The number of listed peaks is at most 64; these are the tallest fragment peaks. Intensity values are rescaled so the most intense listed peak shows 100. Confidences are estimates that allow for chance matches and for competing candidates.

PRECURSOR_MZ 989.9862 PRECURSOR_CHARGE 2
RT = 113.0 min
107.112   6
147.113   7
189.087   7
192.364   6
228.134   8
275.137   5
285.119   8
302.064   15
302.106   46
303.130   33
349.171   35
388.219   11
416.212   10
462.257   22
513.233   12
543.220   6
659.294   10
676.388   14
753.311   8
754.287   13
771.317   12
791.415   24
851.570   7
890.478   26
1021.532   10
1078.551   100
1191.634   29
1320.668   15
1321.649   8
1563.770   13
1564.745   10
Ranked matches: {"TSNLNEELGMVDTILSDK": 0.99}
Mods: none | Formula: C82H139N21O33S | Cleavages seen: 13 of 17 | Residues whose order the peaks leave open: T1-S2, N5-E6, T13-I14, S16-D17
Labelled peaks:
107.112   6 (none)
147.113   7 (y1)
189.087   7 (b2)
192.364   6 (none)
228.134   8 (internal NL)
275.137   5 (a3)
285.119   8 (b3-18)
302.064   15 (none)
302.106   46 (none)
303.130   33 (b3)
349.171   35 (y3)
388.219   11 (a4)
416.212   10 (b4)
462.257   22 (y4)
513.233   12 (b5-17)
543.220   6 (none)
659.294   10 (b6)
676.388   14 (y6)
753.311   8 (none)
754.287   13 (none)
771.317   12 (b7-17)
791.415   24 (y7)
851.570   7 (none)
890.478   26 (y8)
1021.532   10 (y9)
1078.551   100 (y10)
1191.634   29 (y11)
1320.668   15 (y12)
1321.649   8 (none)
1563.770   13 (y14)
1564.745   10 (none)

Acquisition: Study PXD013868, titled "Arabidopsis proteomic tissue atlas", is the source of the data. The sample was sourced from Arabidopsis thaliana. Conditions of this sample: strain: Columbia-0; genotype: wild type. The proteins were cleaved with trypsin. Instrument: Q Exactive HF; fragmentation: HCD.